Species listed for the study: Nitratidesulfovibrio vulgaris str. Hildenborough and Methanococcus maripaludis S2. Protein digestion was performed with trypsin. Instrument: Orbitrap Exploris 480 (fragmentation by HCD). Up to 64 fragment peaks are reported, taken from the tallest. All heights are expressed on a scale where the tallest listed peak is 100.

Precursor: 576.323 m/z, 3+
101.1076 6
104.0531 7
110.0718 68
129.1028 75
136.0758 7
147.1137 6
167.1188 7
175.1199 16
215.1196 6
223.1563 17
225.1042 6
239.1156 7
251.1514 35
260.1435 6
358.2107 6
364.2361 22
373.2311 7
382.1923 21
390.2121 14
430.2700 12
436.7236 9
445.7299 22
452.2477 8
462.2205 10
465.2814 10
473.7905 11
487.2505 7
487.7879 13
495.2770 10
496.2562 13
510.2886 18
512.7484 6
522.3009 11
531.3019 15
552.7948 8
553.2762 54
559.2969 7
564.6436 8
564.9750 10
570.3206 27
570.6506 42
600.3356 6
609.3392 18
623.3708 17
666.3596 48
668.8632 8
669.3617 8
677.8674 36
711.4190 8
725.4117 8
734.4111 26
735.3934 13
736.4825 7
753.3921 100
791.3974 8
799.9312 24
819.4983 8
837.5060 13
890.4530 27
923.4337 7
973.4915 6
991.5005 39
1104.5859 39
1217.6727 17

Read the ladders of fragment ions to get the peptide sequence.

The precursor is at m/z 576.323, its charge is 3+, and its neutral mass is 1725.947 Da.

Here is the y series, read from the C-terminus and starting from water plus a proton (19.018):
y1 175.1199: +156.1021 = R
y3 390.2121: +215.0922 = tentatively N + T, or Q + S, order unknown
y4 553.2762: +163.0641 = Y
y5 666.3596: +113.0834 = L/I
y6 753.3921: +87.0325 = S
y7 890.4530: +137.0609 = H
y8 991.5005: +101.0475 = T
y9 1104.5859: +113.0854 = L/I
y10 1217.6727: +113.0868 = L/I
Step from the final y ion to the whole peptide (MH+): 509.28 = an open gap

b ladder (N-terminus first), start = proton (1.007):
b2 260.1435: +259.1362 = tentatively K + M, order unknown
b3 373.2311: +113.0876 = L/I
b4 510.2886: +137.0575 = H
b5 623.3708: +113.0822 = L/I
b7 837.5060: +214.1352 = tentatively L/I + T, order unknown

What the steps support is <259.1362>LHLLTHSLY<215.0922>R; they leave the rest open. Each L may be isoleucine.

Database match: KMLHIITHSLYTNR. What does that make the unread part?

259.1362: KM, 259.135 by calculation
215.0922: TN, 215.091 by calculation
Total: 1725.935 Da calculated, 1725.947 Da from the precursor.

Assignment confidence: 99%
Explained peaks:
- y6, 753.39
- imm(H), 110.07
- y4, 553.28
- y5, 666.36
- prec-NH3^3, 570.65
- y9, 1104.59
- y8, 991.50
- y11^2, 677.87
- int LH, 251.15
- y7, 890.45
- prec-H2O^3, 570.32
- y12^2, 734.41
- y13^2, 799.93
- y7^2, 445.73
- int LHI, 364.24
- int MLH, 382.19
- y10^2, 609.34
- b4, 510.29
- int LH-CO, 223.16
- b5, 623.37
- y10, 1217.67
- y1, 175.12
- b9^2, 531.30
- y3, 390.21
- y8^2, 496.26
- b7, 837.51
- b8^2, 487.79
- b9-H2O^2, 522.30
- int HIIT, 465.28
- int MLHI, 495.28
- y7-H2O^2, 436.72
- y11-NH3^2, 669.36
- b7-H2O, 819.50
- y11^3, 452.25
- y9^2, 552.79
- y12-H2O^2, 725.41
- y11-H2O^2, 668.86
- imm(M), 104.05
- int TH, 239.12
- imm(Y), 136.08
- b3, 373.23
- y8-H2O^2, 487.25
- a1, 101.11
- y10-H2O^2, 600.34
- y8-H2O, 973.49
- b2, 260.14